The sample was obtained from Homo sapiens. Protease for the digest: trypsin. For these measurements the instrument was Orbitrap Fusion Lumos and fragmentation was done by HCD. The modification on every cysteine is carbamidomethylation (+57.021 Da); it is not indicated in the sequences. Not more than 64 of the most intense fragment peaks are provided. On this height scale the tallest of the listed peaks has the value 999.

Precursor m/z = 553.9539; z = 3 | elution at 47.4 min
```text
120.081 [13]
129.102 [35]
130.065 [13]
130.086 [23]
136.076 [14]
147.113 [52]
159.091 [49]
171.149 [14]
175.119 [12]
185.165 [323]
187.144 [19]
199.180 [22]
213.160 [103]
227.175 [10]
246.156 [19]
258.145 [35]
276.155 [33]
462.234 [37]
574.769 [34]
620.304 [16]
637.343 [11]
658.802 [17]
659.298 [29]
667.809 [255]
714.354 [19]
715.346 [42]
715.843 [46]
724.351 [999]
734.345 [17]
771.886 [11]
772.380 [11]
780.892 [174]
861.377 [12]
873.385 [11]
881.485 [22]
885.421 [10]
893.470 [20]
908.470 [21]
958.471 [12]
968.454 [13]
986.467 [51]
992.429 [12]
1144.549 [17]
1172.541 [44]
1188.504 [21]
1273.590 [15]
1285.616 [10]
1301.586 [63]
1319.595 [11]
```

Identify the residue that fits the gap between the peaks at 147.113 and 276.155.
The distance between the peaks is 129.042, which fits the residue mass of glutamate (E), 129.043.

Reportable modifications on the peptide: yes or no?
No, none.

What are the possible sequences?
1. VIIWREENGTWEK | firm, 99%

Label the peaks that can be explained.
y1-H2O (129.10), y1-NH3 (130.09), y1 (147.11), imm(W) (159.09), a2 (185.17), internal II-CO (199.18), b2 (213.16), internal II (227.18), y2-H2O (258.15), y2 (276.16), y3 (462.23), y9++ (574.77), y5 (620.30), y10-H2O++ (658.80), y10-NH3++ (659.30), y10++ (667.81), y11-H2O++ (715.35), y11-NH3++ (715.84), y11++ (724.35), y6 (734.35), y12-H2O++ (771.89), y12-NH3++ (772.38), y12++ (780.89), y8 (992.43)

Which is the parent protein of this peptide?
Protein SEC13 homolog (SEC13, P55735), residues 83 to 95.